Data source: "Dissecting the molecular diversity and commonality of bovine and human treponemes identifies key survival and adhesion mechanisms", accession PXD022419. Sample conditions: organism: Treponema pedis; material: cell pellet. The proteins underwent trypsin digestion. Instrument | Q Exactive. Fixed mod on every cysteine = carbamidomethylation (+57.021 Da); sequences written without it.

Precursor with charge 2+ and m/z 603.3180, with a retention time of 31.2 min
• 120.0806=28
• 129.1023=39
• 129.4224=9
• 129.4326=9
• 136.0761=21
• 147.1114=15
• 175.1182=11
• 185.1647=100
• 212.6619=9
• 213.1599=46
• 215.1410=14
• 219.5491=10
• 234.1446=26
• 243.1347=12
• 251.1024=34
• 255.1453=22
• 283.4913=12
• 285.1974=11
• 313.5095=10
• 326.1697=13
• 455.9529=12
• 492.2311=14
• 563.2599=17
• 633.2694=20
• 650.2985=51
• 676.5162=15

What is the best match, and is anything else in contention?
VLETLSAEESK
Probability: 0.99
Alternatives: n/a

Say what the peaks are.
147.1114: y1
234.1446: y2
492.2311: y4
563.2599: y5
650.2985: y6
213.1599: b2
129.1023: y1-H2O
633.2694: y6-NH3
185.1647: a2
215.1410: internal-TL
243.1347: internal-LE

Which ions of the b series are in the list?
b2.

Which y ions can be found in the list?
y1, y2, y4, y5 and y6.

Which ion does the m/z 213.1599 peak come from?
m/z 213.1599 is due to b2, that is, the first 2 residues (VL), charge 1+.

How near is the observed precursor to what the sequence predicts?
Theory gives m/z 603.3166; the error is then +2.3 ppm.